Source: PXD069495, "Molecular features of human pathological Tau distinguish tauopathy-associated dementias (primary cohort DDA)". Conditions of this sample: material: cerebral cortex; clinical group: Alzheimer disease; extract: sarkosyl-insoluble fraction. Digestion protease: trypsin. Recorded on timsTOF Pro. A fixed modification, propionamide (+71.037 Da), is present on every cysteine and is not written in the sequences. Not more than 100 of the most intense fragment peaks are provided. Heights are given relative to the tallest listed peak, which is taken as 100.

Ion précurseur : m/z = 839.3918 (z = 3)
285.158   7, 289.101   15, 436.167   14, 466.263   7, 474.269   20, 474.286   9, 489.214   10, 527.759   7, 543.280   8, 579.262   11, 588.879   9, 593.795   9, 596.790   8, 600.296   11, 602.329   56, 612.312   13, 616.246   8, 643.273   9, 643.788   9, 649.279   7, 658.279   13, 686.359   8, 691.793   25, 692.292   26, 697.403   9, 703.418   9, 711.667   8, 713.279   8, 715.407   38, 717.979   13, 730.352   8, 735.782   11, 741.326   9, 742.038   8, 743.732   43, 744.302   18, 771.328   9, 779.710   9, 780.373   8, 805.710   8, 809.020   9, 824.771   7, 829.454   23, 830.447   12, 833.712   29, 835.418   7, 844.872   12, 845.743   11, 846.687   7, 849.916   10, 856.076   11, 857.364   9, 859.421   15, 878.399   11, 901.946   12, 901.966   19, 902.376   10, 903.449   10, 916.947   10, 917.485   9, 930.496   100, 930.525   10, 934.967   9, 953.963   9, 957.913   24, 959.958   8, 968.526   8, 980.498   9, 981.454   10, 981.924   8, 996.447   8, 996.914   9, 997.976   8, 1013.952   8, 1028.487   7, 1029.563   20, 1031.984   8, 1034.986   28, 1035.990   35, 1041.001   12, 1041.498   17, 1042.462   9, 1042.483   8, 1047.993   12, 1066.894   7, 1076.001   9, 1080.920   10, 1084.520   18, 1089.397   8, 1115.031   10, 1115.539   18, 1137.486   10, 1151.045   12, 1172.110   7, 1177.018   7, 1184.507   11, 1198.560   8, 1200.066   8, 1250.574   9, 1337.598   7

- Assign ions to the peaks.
  474.269,y4+
602.329,y5+
715.407,y6+
829.454,y7+
930.496,y8+
1029.563,y9+
901.966,y15++
1041.001,y17++
289.101,b2+
436.167,b3+
1184.507,b9+
744.302,b11++
957.913,b15++
697.403,y6-H2O+
593.795,y10-NH3++
1031.984,y17-H2O++
735.782,b11-NH3++
833.712,precursor-NH3+++
489.214,int. CVTN
1041.498,y17++ isotope

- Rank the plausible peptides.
  CNFYDNKDLECVTNLQEVAR, probability 99%

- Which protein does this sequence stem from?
  Lysosomal protective protein (CTSA, P10619), residues 246 to 265.